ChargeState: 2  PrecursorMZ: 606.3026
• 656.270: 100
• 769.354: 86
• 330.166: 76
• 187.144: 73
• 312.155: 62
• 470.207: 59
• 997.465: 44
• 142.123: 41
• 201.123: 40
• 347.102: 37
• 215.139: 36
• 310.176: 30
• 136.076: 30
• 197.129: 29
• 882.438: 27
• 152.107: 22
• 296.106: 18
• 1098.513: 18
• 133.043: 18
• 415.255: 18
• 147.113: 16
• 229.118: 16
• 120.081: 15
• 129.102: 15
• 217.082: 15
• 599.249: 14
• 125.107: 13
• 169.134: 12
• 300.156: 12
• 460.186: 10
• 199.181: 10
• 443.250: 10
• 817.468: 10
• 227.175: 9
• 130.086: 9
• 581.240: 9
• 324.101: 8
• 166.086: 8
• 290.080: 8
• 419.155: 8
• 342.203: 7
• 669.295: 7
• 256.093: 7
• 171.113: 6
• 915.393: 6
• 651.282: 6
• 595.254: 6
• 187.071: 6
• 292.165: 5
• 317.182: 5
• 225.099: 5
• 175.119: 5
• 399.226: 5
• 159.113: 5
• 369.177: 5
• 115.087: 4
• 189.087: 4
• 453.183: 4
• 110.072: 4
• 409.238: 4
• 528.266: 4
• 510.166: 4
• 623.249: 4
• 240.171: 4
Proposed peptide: LTDILGEC[Carbamidomethyl]YK
Match probability: 0.99
PTMs: carbamidomethylation on C8 | Chemical formula: C53H86N12O18S | Monoisotopic mass: 1210.5904 Da | Matched intensity: 83% | Bond coverage: 9 of 9 | Taxon: Spodoptera frugiperda | Residues whose order the peaks leave open: none
Fragment assignments:
mz,ion
656.270,y5+
769.354,y6+
330.166,b3+
187.144,a2+
312.155,b3-H2O+
470.207,y3+
997.465,y8+
201.123,internal DI-CO
347.102,internal GEC[Carbamidomethyl]
215.139,b2+
310.176,y2+
136.076,imm(Y)
197.129,b2-H2O+
882.438,y7+
296.106,internal C[Carbamidomethyl]Y-CO
1098.513,y9+
133.043,imm(C(cam))
415.255,a4+
147.113,y1+
229.118,internal DI
129.102,y1-H2O+
217.082,internal TD
599.249,y4+
300.156,internal LGE
460.186,internal LGEC[Carbamidomethyl]
199.181,internal IL-CO
443.250,b4+
227.175,internal IL
130.086,y1-NH3+
581.240,y4-H2O+
324.101,internal C[Carbamidomethyl]Y
290.080,internal EC[Carbamidomethyl]
342.203,internal DIL
171.113,internal LG
187.071,internal GE
292.165,y2-H2O+
399.226,internal DILG
189.087,internal TD-CO
453.183,y3-NH3+
510.166,internal GEC[Carbamidomethyl]Y

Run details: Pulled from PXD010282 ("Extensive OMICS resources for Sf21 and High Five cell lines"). Species in the dataset: Spodoptera frugiperda and Trichoplusia ni. Digestion enzyme: trypsin. These are deconvoluted peaks, so an ion of higher charge, the precursor included, can appear at its 1+ m/z.